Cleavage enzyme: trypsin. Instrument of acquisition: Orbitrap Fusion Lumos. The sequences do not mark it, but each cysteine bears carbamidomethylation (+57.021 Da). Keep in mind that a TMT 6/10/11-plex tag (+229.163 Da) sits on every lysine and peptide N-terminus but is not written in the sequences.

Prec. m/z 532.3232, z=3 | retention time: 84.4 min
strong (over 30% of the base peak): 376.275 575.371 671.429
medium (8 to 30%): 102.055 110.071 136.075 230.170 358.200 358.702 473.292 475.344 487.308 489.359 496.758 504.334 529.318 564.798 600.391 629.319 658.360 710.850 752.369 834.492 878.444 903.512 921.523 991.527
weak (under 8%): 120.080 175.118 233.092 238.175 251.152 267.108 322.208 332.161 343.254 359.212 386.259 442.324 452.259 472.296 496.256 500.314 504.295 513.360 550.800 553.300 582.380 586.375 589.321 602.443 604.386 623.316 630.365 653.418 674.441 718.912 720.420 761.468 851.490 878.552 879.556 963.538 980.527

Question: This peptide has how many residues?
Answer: 11 residues.

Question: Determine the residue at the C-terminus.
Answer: Lysine, i.e. K.

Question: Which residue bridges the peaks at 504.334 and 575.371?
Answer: For a gap of 71.037, the match is alanine (A), with residue mass 71.037.

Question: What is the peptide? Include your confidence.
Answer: {"LVASAYSVAQK": "99%"}

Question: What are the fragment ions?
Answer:
- 136.075: Imm-Y
- 230.170: intact tag
- 343.254: b1
- 376.275: y1
- 442.324: b2
- 487.308: y2-NH3
- 504.334: y2
- 513.360: b3
- 575.371: y3
- 582.380: b4-H2O
- 600.391: b4
- 653.418: b5-H2O
- 671.429: b5
- 674.441: y4
- 761.468: y5
- 834.492: b6
- 903.512: b7-H2O
- 921.523: b7

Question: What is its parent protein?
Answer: 3'(2'),5'-bisphosphate nucleotidase 1 (BPNT1, M3XEI7), residues 11 to 21.

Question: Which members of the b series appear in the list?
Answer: b1, b2, b3, b4, b5, b6 and b7.

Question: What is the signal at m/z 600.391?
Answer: The annotation at m/z 600.391 is b4, which stands for the first 4 residues (LVAS), charge 1+.